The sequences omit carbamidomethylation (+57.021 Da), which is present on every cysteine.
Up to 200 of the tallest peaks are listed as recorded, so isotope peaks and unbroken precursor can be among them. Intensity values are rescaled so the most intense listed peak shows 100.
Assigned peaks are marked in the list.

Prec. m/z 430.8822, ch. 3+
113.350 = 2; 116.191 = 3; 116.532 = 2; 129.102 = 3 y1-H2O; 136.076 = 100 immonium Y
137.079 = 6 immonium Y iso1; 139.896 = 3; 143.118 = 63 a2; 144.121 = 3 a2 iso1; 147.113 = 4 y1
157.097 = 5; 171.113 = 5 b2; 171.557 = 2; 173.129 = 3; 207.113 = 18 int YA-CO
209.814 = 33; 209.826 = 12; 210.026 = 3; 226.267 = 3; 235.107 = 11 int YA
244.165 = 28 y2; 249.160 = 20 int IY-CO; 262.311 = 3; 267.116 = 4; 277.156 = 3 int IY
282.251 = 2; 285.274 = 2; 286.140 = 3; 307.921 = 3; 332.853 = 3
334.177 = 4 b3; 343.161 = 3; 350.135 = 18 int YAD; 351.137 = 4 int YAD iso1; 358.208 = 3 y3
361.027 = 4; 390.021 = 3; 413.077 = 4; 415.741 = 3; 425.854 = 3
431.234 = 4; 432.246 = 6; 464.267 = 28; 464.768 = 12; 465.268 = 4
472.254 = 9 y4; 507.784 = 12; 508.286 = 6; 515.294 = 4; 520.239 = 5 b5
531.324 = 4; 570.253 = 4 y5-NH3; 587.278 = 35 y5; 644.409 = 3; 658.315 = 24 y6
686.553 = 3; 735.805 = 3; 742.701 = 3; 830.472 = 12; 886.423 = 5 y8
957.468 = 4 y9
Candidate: GIYADLADNNPK [very strong]
PTMs: none
Chemical formula: C56H87N15O20
Precursor error: -0.3 ppm
Intensity explained: 64%
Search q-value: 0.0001
Protein match: Isoleucine--tRNA ligase (ileS, P73505)
Species: Synechocystis sp.
Neutral mass: 1289.625 Da

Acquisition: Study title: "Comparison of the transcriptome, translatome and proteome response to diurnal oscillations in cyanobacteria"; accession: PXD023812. In terms of species, the sample is from Synechocystis sp. PCC 6803 substr. GT-I. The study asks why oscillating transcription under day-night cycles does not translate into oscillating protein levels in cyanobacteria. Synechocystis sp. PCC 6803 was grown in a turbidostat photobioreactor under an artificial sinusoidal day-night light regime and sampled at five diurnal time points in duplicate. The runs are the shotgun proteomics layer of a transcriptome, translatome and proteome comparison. The sample: strain: PCC 6803 substrain GT-I; material: cells; medium: BG-11; setting: turbidostat photobioreactor, artificial day-night light regime, 7% CO2. Protease for the digest: trypsin. MS/MS on Q Exactive HF, fragmentation by HCD.